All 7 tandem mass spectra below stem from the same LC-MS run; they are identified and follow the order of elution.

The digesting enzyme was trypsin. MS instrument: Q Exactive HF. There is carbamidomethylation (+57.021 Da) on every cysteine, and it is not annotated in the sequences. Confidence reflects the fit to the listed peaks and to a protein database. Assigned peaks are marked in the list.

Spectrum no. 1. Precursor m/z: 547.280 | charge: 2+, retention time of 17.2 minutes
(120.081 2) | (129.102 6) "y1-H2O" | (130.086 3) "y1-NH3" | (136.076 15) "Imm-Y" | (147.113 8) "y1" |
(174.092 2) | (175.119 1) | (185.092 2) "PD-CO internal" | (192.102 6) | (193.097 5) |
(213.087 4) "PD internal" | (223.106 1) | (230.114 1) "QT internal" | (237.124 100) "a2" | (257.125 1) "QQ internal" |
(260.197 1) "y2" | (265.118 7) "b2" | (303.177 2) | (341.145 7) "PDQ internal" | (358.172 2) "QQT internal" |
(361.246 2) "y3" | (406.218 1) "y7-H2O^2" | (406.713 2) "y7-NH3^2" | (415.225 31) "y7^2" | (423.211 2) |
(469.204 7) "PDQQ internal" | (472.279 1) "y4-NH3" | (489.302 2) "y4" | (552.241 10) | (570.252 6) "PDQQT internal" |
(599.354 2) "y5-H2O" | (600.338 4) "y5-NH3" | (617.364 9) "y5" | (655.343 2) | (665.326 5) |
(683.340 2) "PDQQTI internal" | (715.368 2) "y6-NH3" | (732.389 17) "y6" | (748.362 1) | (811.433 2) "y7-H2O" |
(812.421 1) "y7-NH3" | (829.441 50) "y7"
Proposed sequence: TYPDQQTIK
Confidence: high, 99%
PTMs: none
Molecular formula: C48H76N12O17
Calculated monoisotopic mass: 1092.5451 Da
Observed mass: 1092.545 Da

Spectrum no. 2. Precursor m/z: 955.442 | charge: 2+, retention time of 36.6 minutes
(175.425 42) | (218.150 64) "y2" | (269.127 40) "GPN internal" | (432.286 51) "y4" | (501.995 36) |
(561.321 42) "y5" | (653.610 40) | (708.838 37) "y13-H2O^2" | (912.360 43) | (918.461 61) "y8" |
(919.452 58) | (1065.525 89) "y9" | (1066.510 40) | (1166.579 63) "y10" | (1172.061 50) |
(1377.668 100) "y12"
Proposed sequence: ETTGSGPNTFNENETIAK
Confidence: fairly high, 90%
PTMs: none
Molecular formula: C79H124N22O33
Calculated monoisotopic mass: 1908.8701 Da
Observed mass: 1908.869 Da

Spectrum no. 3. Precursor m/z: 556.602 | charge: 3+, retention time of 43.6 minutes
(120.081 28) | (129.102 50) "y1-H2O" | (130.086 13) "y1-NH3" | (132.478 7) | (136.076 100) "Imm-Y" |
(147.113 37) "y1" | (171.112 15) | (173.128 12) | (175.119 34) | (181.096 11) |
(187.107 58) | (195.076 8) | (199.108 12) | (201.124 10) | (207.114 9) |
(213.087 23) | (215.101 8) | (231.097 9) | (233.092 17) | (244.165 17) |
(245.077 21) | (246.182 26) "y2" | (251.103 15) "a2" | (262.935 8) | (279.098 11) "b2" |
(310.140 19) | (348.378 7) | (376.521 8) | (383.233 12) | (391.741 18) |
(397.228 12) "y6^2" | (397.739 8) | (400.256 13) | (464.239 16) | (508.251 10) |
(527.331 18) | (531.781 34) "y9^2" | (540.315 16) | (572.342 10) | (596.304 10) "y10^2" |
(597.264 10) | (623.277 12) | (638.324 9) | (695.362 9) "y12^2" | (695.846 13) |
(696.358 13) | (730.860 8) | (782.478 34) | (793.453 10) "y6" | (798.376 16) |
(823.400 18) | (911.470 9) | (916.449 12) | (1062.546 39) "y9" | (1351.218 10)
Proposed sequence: YDPTEPGDYRVEVK
Confidence: fairly high, 90%
PTMs: none
Molecular formula: C74H110N18O26
Calculated monoisotopic mass: 1666.7839 Da
Observed mass: 1666.784 Da

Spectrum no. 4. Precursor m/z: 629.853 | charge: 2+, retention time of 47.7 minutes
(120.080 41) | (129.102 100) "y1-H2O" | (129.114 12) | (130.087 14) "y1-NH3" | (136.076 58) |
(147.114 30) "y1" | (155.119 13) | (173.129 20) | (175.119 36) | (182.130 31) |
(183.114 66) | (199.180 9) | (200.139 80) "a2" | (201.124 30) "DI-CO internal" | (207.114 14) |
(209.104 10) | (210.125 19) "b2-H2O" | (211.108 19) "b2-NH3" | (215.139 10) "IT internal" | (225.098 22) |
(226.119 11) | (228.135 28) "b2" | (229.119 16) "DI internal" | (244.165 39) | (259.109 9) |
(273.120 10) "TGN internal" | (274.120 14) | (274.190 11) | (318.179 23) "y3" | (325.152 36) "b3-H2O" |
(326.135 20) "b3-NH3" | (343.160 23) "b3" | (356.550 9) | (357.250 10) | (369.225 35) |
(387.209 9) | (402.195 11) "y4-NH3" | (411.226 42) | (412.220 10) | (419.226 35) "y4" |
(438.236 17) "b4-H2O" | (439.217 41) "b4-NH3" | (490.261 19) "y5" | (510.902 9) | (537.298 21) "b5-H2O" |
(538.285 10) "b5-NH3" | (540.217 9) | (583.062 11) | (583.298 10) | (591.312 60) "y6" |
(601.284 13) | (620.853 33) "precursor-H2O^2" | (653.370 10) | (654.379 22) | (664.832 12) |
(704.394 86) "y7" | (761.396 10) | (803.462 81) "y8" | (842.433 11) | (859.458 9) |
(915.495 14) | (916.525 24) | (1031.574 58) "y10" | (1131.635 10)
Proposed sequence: QVDIVITATGNK
Confidence: high, 99%
PTMs: none
Molecular formula: C54H95N15O19
Calculated monoisotopic mass: 1257.6929 Da
Observed mass: 1257.691 Da

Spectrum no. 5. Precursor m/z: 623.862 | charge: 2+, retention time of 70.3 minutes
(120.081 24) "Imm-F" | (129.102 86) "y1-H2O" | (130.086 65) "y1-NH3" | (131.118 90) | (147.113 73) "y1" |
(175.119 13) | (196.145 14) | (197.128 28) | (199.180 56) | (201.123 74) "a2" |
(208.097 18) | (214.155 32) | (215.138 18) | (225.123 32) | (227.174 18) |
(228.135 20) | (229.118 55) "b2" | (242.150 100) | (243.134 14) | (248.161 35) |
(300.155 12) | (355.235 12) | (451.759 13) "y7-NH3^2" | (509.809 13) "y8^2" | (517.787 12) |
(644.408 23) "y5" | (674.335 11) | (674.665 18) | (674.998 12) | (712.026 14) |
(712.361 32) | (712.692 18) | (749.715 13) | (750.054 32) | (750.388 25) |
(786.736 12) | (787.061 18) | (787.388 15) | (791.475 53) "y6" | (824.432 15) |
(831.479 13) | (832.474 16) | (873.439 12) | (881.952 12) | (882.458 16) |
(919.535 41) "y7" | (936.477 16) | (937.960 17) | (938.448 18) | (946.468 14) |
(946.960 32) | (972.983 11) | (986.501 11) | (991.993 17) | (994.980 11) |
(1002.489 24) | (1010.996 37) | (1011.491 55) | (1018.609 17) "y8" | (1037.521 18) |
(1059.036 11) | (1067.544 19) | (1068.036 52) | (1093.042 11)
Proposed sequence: DIVQFVELRK
Confidence: high, 99%
PTMs: none
Molecular formula: C57H95N15O16
Calculated monoisotopic mass: 1245.7081 Da
Observed mass: 1245.709 Da

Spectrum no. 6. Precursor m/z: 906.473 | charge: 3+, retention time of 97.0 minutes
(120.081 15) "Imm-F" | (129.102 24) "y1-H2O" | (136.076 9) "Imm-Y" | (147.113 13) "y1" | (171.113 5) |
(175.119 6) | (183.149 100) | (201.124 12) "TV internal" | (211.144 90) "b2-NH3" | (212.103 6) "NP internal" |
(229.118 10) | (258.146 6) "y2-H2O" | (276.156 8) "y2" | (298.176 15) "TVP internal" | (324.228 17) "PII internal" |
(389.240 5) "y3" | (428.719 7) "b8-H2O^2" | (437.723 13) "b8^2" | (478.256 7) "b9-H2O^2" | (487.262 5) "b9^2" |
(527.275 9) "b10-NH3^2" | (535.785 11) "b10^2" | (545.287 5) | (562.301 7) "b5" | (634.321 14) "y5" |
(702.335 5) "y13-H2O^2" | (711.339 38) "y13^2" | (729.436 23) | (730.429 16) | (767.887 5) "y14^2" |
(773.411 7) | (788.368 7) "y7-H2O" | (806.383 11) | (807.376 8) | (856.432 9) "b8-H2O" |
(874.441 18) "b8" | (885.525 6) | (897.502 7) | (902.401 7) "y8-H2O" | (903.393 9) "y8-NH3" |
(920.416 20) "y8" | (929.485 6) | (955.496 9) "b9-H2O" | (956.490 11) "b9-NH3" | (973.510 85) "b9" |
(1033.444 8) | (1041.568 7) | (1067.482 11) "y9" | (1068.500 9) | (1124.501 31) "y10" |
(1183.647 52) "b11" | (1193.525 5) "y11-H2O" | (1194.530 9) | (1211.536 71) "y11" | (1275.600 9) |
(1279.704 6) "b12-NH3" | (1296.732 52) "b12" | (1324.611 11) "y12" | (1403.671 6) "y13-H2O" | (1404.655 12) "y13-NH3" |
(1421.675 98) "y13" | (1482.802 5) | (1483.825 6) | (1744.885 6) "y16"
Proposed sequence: KVGYNPNTVPIIPISGFNGDNMLEK
Confidence: high, 99%
PTMs: none
Molecular formula: C122H193N31O37S
Calculated monoisotopic mass: 2716.3894 Da
Protein match: Elongation factor 1 alpha (EF1a, G3GM60)
Location: 149-173
Observed mass: 2716.397 Da

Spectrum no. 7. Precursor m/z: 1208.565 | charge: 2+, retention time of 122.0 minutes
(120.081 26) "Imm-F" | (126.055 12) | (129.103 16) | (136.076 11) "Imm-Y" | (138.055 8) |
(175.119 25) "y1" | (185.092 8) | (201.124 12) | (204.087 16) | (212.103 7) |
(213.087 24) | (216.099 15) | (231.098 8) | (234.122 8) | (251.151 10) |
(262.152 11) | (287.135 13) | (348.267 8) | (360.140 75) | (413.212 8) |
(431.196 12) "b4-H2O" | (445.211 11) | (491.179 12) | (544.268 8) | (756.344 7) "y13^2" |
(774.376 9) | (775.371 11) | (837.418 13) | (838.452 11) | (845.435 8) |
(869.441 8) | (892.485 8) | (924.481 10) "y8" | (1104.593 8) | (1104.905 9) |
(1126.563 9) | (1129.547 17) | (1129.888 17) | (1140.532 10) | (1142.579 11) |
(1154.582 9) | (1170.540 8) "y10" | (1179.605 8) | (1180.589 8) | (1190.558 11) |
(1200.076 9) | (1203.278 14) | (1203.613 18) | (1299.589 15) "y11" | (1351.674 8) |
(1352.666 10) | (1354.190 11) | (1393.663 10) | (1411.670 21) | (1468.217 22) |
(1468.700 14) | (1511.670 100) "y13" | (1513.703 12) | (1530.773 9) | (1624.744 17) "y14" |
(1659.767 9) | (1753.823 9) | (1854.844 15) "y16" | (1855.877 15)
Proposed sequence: FDVSITELPDEMDLSSYIEGR
Confidence: fairly high, 90%
PTMs: none
Molecular formula: C105H162N24O39S
Calculated monoisotopic mass: 2415.1152 Da
Observed mass: 2415.115 Da